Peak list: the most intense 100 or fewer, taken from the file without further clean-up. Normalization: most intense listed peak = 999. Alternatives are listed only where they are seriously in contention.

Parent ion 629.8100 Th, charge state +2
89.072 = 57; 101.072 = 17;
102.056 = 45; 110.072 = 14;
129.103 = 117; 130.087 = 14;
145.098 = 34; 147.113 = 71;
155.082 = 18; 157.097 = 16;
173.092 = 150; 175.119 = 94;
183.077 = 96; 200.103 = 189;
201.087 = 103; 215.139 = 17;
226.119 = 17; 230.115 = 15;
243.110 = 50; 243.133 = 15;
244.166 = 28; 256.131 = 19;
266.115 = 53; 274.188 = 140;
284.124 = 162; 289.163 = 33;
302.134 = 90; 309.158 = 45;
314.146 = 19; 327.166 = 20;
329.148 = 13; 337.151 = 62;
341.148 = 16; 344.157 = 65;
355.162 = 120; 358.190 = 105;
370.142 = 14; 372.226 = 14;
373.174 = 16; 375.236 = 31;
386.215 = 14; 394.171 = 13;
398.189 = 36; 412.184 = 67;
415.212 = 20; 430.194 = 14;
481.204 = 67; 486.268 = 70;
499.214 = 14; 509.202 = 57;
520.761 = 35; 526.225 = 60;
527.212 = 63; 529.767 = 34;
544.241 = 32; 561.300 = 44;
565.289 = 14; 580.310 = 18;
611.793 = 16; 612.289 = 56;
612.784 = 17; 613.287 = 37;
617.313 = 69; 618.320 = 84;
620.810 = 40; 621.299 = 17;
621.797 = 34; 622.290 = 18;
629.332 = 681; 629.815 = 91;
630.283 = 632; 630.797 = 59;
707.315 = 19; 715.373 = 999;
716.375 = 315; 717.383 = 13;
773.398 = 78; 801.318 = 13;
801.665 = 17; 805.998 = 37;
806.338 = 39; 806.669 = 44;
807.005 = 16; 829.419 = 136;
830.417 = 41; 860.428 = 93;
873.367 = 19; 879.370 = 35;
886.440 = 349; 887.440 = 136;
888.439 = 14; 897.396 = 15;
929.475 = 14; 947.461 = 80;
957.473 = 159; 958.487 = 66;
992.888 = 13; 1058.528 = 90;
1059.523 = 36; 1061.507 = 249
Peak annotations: 175.119 = y1 | 274.188 = y2 | 375.236 = y3 | 561.300 = y5 | 618.320 = y6 | 715.373 = y7 | 358.190 = y7(2+) | 829.419 = y8 | 415.212 = y8(2+) | 886.440 = y9 | 957.473 = y10 | 1058.528 = y11 | 529.767 = y11(2+) | 565.289 = y12(2+) | 201.087 = b2 | 302.134 = b3 | 373.174 = b4 | 430.194 = b5 | 544.241 = b6 | 486.268 = y4-H2O | 520.761 = y11-H2O(2+) | 183.077 = b2-H2O | 284.124 = b3-H2O | 355.162 = b4-H2O | 412.184 = b5-H2O | 526.225 = b6-H2O | 527.212 = b6-NH3 | 102.056 = a1 | 173.092 = a2 | 620.810 = parent-H2O(2+) | 621.299 = parent-NH3(2+) | 155.082 = int. PG | 230.115 = int. TAG | 243.110 = int. AGN | 341.148 = int. PGGQ(deam) | 344.157 = int. TAGN | 830.417 = y8 M+1 | 887.440 = y9 M+1 | 888.439 = y9 M+2 | 1059.523 = y11 M+1
Proposed peptides:
1) EATAGNPGGQ(deam)TVR [very high]
Molecular formula: C50H83N17O21
Calculated mass: 1257.5949 Da
Mass error: +8.3 ppm
Intensity explained: 49%
Backbone bonds with an ion: 11 of 12
Protein: Multifunctional protein CAD (CAD, P27708)
Protein positions: 359-371
Organism: Homo sapiens
Order not fixed by the main ion series: G9-Q10
Probably co-isolated: AQNSSGVMGGPQK/2 at m/z 630.80, with 147.113 = y1 | 200.103 = b2 | 314.146 = b3 | 372.226 = y3 | 617.313 = y6 | 716.375 = y7 | 773.398 = y8 | 860.428 = y9 | 947.461 = y10 | 1061.507 = y11

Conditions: The sample under study is from Homo sapiens. Recorded for this sample: material: glioblastoma cell line cells. The peptide ions were fragmented by HCD.